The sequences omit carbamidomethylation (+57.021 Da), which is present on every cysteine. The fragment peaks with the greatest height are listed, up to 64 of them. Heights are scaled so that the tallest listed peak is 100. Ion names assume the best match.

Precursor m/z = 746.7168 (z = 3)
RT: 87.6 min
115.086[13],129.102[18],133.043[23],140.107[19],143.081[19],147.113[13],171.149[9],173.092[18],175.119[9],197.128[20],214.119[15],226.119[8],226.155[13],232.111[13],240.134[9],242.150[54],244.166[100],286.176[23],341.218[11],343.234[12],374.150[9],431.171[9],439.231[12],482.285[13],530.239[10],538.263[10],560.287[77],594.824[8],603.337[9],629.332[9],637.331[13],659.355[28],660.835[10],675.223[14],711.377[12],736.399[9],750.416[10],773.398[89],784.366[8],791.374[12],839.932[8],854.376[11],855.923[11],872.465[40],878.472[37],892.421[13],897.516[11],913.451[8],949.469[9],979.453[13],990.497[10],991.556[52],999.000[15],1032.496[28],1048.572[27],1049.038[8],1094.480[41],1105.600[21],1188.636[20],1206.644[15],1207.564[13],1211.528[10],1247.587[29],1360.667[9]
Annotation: 115.086: a2, 129.102: y1-H2O, 133.043: immonium C(cam), 143.081: b2, 147.113: y1, 197.128: int. VP, 214.119: int. VN, 226.155: y2-H2O, 242.150: b3, 244.166: y2, 341.218: b4, 343.234: y3, 374.150: int. CVN, 431.171: int. NVGC, 538.263: int. ESHK[+56.0262], 560.287: y5, 594.824: b12-H2O++, 659.355: y6, 773.398: y7, 839.932: b16++, 872.465: y8, 878.472: b8, 949.469: y17++, 991.556: b9, 999.000: y18++, 1032.496: y9, 1048.572: b10, 1105.600: b11, 1188.636: b12-H2O, 1206.644: b12, 1247.587: y12, 1360.667: y13
Leading candidate: AAVVESHK[+56.0262]LGGTCVNVGCVPK [probable, 90%]
PTMs: propionylation on K8
Elemental formula: C95H160N28O30S2
Monoisotopic mass: 2237.1297 Da
Share of listed intensity explained: 68%
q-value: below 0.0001
Taxon: Homo sapiens

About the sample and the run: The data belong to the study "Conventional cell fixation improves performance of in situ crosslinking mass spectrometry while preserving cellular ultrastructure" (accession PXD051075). Species in the dataset: Escherichia coli and Homo sapiens. Enzyme: trypsin. Instrument used: Orbitrap Eclipse. Fragmentation used: HCD.